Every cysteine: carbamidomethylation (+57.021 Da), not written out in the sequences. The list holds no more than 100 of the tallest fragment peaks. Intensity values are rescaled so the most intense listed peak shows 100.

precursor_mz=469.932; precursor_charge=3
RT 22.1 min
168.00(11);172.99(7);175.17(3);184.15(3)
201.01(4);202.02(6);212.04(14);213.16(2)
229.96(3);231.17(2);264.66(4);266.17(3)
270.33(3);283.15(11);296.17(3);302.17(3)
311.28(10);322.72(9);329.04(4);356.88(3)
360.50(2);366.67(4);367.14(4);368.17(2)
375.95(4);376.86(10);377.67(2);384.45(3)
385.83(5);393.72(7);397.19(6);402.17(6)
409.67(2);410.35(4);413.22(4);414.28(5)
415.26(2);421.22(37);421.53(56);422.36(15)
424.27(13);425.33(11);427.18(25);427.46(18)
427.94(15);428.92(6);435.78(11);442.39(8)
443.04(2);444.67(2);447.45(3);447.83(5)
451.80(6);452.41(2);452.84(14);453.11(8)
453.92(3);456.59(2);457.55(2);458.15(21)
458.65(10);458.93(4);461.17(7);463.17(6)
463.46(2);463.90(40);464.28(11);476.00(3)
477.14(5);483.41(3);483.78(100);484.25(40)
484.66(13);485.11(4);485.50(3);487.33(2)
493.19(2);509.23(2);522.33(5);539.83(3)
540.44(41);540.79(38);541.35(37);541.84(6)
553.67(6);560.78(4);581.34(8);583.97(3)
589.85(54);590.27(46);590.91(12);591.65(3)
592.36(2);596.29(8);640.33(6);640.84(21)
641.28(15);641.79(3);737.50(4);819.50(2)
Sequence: GATVLPHGTGRSVR
Confidence in the match: near certain
Modifications: none
Calculated monoisotopic mass: 1406.7742 Da
Explained intensity: 31%
Bonds covered: 5 of 13
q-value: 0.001
From protein: Large ribosomal subunit protein uL1 (rplA, P0A7L2)
Protein's organism: Escherichia coli
Neutral mass: 1406.774 Da
Order taken from the database: G1-A2, P6-V13
Annotated peaks:
y1 175.17
b3-18 212.04
b4-18 311.28
b5-18 424.27
y12^3 427.46
b5 442.39
prec-18^3 463.90
y9^2 483.78
y10^2 540.44
y11^2 589.85
y12^2 640.84

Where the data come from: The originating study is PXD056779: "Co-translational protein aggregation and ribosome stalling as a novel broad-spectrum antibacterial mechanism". The sample was obtained from Escherichia coli. Recorded for this sample: material: cells. Proteins were subjected to digestion with trypsin. Acquisition instrument: LTQ Orbitrap Elite. MS2 resolution: low (0.5 m/z tolerance).